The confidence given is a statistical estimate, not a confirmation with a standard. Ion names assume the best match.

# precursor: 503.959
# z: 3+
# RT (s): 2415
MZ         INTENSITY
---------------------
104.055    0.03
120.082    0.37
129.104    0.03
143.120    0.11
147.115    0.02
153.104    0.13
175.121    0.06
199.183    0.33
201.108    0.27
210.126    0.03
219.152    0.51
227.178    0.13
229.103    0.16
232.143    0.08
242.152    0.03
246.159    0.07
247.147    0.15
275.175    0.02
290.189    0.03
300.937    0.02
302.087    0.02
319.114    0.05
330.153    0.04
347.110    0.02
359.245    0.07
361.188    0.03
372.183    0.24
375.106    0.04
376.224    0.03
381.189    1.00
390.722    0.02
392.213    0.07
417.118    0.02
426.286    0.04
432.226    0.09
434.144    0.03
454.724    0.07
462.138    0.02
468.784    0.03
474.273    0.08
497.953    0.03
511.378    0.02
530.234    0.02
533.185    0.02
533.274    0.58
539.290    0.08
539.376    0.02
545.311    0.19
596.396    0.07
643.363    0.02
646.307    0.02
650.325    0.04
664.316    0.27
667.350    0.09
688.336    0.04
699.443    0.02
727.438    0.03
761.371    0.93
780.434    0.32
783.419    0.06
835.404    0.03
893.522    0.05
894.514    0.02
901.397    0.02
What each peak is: nothing assigned
Assignment: unassigned

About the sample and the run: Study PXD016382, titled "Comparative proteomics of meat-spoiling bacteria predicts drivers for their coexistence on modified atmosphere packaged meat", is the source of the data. Sample conditions: material: bacterial cells; medium: meat simulation medium; time: exponential growth phase. Digestion was done with trypsin. Spectra from Q Exactive HF-X, fragmentation method HCD.